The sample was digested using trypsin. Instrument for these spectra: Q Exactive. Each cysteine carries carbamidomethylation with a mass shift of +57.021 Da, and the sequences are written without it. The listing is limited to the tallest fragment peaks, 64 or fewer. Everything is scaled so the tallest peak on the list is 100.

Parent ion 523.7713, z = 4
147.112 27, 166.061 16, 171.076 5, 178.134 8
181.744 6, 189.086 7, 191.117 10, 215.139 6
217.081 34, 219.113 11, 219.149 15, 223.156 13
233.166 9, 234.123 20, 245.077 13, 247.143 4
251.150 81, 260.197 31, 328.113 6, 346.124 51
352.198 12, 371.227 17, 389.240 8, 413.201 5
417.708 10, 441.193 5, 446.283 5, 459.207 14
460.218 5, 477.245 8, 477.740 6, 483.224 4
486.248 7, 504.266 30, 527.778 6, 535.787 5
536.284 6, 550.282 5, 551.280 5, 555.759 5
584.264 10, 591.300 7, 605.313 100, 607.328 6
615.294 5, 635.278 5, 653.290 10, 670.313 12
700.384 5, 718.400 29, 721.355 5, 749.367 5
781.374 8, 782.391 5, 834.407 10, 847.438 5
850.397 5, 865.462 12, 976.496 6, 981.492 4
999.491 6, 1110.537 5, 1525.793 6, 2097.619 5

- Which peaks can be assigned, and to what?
  147.112 = y1 | 260.197 = y2 | 389.240 = y3 | 504.266 = y4 | 605.313 = y5 | 718.400 = y6 | 865.462 = y7 | 251.150 = b2 | 352.198 = b3 | 653.290 = b6 | 781.374 = b7 | 999.491 = b9 | 371.227 = y3-H2O | 700.384 = y6-H2O | 976.496 = y8-H2O | 635.278 = b6-H2O | 834.407 = b8-H2O | 417.708 = b8-H2O++ | 223.156 = a2 | 189.086 = int TD-CO | 191.117 = int AF-CO | 215.139 = int LT | 217.081 = int TD | 219.113 = int AF | 219.149 = int FV-CO | 245.077 = int DE | 247.143 = int FV | 328.113 = int TDE-H2O | 346.124 = int TDE | 459.207 = int LTDE

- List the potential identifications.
  LHTEGDKAFVEFLTDEIK (confident)